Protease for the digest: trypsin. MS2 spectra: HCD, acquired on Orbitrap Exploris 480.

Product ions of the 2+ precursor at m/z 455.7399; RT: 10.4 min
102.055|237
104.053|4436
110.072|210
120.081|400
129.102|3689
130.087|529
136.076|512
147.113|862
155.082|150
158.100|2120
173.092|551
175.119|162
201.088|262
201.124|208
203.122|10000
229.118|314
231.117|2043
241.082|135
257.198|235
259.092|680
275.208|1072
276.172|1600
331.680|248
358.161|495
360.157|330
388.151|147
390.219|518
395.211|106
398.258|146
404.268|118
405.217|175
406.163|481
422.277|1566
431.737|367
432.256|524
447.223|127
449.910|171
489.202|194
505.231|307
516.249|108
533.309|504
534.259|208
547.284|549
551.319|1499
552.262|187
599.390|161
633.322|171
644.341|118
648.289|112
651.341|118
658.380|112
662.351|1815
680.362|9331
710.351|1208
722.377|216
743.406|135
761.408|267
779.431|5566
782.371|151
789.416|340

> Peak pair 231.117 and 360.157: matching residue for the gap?
Between the peaks lies a gap of 129.040, matching glutamate (E), for which the residue mass is 129.043.

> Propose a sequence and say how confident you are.
MVEEFKK
ID confidence: 99%
Runners-up: -

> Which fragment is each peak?
102.055 -> imm. E, 104.053 -> imm. M, 120.081 -> imm. F, 129.102 -> y1-18, 130.087 -> y1-17, 147.113 -> y1, 201.124 -> internal VE-28, 203.122 -> a2, 229.118 -> internal VE, 231.117 -> b2, 241.082 -> internal EE-18, 257.198 -> y2-18, 259.092 -> internal EE, 275.208 -> y2, 276.172 -> internal FK, 331.680 -> y5-18(2+), 358.161 -> internal VEE, 360.157 -> b3, 388.151 -> internal EEF-18, 390.219 -> y6(2+), 404.268 -> y3-18, 405.217 -> internal EFK, 406.163 -> internal EEF, 422.277 -> y3, 447.223 -> prec-17(2+), 489.202 -> b4, 505.231 -> internal VEEF, 533.309 -> y4-18, 534.259 -> internal EEFK, 551.319 -> y4, 662.351 -> y5-18, 680.362 -> y5, 779.431 -> y6

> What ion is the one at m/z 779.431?
The annotation at m/z 779.431 is y6, which stands for the last 6 residues (VEEFKK), charge 1+.

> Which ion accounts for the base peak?
m/z: 203.122 | Ion: a2 | Description: the first 2 residues (MV), charge 1+, minus CO